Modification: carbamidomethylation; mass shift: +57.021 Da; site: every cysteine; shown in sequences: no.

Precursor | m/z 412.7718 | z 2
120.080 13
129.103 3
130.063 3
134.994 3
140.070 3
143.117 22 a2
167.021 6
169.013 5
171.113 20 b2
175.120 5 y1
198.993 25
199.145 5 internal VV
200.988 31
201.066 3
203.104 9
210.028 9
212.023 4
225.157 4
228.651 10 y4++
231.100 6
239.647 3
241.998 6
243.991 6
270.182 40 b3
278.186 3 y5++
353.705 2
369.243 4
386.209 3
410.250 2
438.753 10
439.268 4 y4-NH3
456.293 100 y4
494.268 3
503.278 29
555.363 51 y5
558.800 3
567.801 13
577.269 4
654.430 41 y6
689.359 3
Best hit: GLVVPAIR
Confidence: 95%
Mods: none
Calculated mass: 823.5280 Da
Precursor error: +1.3 ppm
Matched intensity: 58%
Cleavages seen: 4 of 7
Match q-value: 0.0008
Residues the ladder does not order: G1-L2, P5-I7

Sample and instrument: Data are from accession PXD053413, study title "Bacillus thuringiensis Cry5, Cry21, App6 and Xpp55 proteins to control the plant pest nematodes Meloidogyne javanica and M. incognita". Sample species: Bacillus thuringiensis. Digestion was done with trypsin. The instrument used was TripleTOF 6600.